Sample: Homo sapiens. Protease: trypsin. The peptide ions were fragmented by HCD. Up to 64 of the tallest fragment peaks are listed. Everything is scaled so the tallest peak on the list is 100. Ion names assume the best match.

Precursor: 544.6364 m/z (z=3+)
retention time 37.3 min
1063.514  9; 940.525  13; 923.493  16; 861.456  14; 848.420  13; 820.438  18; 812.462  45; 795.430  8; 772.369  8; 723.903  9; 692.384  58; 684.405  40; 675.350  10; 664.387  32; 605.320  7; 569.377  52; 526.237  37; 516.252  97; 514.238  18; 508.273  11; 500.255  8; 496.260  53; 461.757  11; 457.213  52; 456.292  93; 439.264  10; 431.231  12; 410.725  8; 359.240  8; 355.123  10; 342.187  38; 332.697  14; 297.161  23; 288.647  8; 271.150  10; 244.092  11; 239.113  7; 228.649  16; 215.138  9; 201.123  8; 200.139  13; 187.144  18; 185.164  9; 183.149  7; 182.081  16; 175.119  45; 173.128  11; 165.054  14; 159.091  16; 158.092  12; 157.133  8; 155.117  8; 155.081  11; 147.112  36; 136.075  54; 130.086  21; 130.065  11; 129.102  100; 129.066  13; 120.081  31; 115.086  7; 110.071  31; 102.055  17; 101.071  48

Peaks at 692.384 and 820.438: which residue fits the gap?
The gap amounts to 128.054; the matching residue is glutamine (Q) at residue mass 128.059.

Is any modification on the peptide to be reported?
No, nothing to report.

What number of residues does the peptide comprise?
Length: 15 residues.

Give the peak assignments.
101.071 is Q immonium, 155.081 is int(PG), 158.092 is a2, 175.119 is y1, 228.649 is y4(2+), 244.092 is int(QD), 288.647 is b6-NH3(2+), 297.161 is b6(2+), 342.187 is b3, 359.240 is y3, 410.725 is b8(2+), 439.264 is y4-NH3, 456.292 is y4, 461.757 is y8-H2O(2+), 496.260 is b5, 569.377 is y5, 664.387 is a7, 675.350 is b7-NH3, 684.405 is y6, 692.384 is b7, 723.903 is y13(2+), 795.430 is y7-NH3, 812.462 is y7, 820.438 is b8, 923.493 is y8-NH3, 940.525 is y8

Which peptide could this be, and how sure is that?
NARPGPVQQDLPLAR (confidence 99%)